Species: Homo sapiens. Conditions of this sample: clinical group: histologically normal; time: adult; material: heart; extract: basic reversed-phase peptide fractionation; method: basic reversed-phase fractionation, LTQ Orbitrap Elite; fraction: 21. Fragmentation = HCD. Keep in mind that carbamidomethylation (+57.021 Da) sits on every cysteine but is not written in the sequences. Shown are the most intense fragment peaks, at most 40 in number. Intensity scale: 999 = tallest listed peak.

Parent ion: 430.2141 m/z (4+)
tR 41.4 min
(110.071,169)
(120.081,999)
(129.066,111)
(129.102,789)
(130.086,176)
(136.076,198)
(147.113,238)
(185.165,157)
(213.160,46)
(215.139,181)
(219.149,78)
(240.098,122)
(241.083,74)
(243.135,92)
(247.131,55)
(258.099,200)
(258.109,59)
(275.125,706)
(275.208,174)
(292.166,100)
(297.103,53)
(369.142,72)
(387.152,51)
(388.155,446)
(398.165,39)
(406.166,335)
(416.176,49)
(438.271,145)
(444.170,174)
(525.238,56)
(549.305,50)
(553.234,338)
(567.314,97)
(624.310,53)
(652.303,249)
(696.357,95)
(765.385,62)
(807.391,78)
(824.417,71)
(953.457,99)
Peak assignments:
* 147.11 = y1
* 275.21 = y2
* 438.27 = y3
* 567.31 = y4
* 696.36 = y5
* 824.42 = y6
* 953.46 = y7
* 275.13 = b2
* 406.17 = b3
* 553.23 = b4
* 652.30 = b5
* 765.39 = b6
* 129.10 = y1-H2O
* 130.09 = y1-NH3
* 549.31 = y4-H2O
* 807.39 = y6-NH3
* 388.16 = b3-H2O
* 247.13 = a2
* 525.24 = a4
* 624.31 = a5
* 185.17 = int. VL-CO
* 213.16 = int. VL
* 215.14 = int. LE-CO
* 240.10 = int. EQ-H2O
* 243.14 = int. LE
* 258.11 = int. EQ
* 292.17 = int. YK
* 369.14 = int. EQE-H2O
* 387.15 = int. EQE
* 416.18 = int. HMF
* 110.07 = H immonium
* 120.08 = F immonium
* 136.08 = Y immonium
Possible peptides:
1) HHMFVLEQEEYKK, probability 0.99
Elemental formula: C78H116N20O22S
Calculated monoisotopic mass: 1716.8294 Da
Precursor mass error: -1.2 ppm
Backbone bonds with an ion: 11 of 12